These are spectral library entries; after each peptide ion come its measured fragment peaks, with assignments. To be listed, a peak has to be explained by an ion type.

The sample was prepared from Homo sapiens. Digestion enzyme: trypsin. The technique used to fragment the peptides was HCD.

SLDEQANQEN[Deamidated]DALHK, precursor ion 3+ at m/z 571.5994
```
    101.0718 7 Imm-Q
    102.0557 7 Imm-E
    110.0721 9 Imm-H
    129.1030 7 y1-H2O
    130.0869 4 y1-NH3
    147.1135 12 y1
    173.1293 100 a2
    201.1243 22 b2
    217.0829 9 int(DE-CO)
    245.0778 10 int(DE)
    284.1727 13 y2
    316.1512 6 b3
    355.1258 3 int(DEQ-H2O)
    373.1362 9 int(DEQ)
    468.2957 6 y4
    583.3206 4 y5
    625.7919 3 y11-H2O++
    626.2891 9 b6-H2O
    680.3280 3 y6-H2O
    698.3532 17 y6
    748.3243 3 y13-NH3++
    756.8287 8 y13++
    827.3865 7 y7
    938.4213 7 y8-NH3
    1069.4844 9 y9
    1140.5155 2 y10
```
Assignment confidence: 99%

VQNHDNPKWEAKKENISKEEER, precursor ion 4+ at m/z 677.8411
```
    159.0916 24 Imm-W
    175.1188 30 y1
    200.1390 20 a2
    211.1074 22 b2-NH3
    226.1547 47 int(PK)
    228.1338 44 b2
    252.1087 23 int(NH)
    304.1610 46 y2
    367.1355 20 int(NHD)
    433.2035 20 y3
    562.2460 42 y4
    594.2621 20 b5
    631.3222 69 y10++
    690.3406 39 y5
    691.2795 16 b6-NH3
    695.3704 20 y11++
    708.3049 53 b6
    730.8882 45 y12++
    777.3723 100 y6
    786.4029 15 y13-H2O++
    789.7260 27 y19+++
    795.4089 31 y13++
    827.7407 51 y20+++
    879.9375 15 y14-NH3++
    888.4483 79 y14++
    1001.0220 24 y16++
    1004.4995 37 y8
    1133.5414 41 y9
    1261.6366 26 y10
```
Assignment confidence: 99%